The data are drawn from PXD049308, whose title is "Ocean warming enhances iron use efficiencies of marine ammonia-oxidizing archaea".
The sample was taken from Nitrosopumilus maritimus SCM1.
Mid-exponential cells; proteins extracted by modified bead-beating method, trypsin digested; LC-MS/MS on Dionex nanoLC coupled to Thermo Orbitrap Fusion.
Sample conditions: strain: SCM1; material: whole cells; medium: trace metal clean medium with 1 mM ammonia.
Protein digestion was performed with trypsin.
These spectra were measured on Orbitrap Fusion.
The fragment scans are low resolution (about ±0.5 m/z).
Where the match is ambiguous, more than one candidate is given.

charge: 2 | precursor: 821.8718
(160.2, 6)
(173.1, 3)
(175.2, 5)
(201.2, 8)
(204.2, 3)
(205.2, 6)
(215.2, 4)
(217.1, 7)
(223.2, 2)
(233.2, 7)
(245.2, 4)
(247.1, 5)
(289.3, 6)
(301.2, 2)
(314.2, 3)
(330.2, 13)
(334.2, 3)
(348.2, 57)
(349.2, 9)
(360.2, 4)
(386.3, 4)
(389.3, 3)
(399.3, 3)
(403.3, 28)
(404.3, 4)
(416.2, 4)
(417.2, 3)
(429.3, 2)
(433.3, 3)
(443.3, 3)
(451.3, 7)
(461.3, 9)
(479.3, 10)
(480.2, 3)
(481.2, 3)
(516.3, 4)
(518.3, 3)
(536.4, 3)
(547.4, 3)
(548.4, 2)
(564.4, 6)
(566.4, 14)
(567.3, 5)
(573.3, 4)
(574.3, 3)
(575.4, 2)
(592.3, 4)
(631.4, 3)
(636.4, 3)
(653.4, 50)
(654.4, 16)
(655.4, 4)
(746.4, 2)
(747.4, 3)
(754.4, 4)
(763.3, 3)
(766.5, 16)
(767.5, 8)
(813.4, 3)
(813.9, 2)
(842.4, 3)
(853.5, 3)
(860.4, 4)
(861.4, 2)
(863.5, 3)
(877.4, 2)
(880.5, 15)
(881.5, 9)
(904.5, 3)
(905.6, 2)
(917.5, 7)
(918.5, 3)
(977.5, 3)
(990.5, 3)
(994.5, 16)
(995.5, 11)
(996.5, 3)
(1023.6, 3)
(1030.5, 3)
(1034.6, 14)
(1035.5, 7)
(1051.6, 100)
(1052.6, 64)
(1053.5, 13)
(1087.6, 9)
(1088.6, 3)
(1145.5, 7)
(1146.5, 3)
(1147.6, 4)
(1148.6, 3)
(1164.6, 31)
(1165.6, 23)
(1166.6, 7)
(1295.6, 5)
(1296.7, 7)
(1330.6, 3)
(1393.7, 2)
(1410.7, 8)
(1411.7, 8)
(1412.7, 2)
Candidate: MTDMLGNNISYNNR (99%)
PTMs: none
Elemental formula: C66H107N21O24S2
Theoretical neutral mass: 1641.7239 Da
Precursor mass error: +3.1 ppm
Share of listed intensity explained: 75%
Protein match: Inositol monophosphatase (Nmar_0024, A9A515)
Species: Nitrosopumilus maritimus
Fragment assignments:
m/z 175.2: y1
m/z 205.2: a2
m/z 215.2: b2-H2O
m/z 233.2: b2
m/z 289.3: y2
m/z 330.2: b3-H2O
m/z 348.2: b3
m/z 386.3: y3-NH3
m/z 403.3: y3
m/z 404.3: y3 13C
m/z 451.3: a4
m/z 461.3: b4-H2O
m/z 479.3: b4
m/z 480.2: b4 13C
m/z 566.4: y4
m/z 567.3: y4 13C
m/z 592.3: b5
m/z 631.4: b6-H2O
m/z 636.4: y5-NH3
m/z 653.4: y5
m/z 654.4: y5 13C
m/z 746.4: b7-NH3
m/z 763.3: b7
m/z 766.5: y6
m/z 767.5: y6 13C
m/z 860.4: b8-NH3
m/z 861.4: b8-NH3 13C
m/z 863.5: y7-NH3
m/z 877.4: b8
m/z 880.5: y7
m/z 881.5: y7 13C
m/z 977.5: y8-NH3
m/z 990.5: b9
m/z 994.5: y8
m/z 995.5: y8 13C
m/z 1034.6: y9-NH3
m/z 1035.5: y9-NH3 13C
m/z 1051.6: y9
m/z 1052.6: y9 13C
m/z 1147.6: y10-NH3
m/z 1148.6: y10-NH3 13C
m/z 1164.6: y10
m/z 1165.6: y10 13C
m/z 1295.6: y11
m/z 1393.7: y12-NH3
m/z 1410.7: y12
m/z 1411.7: y12 13C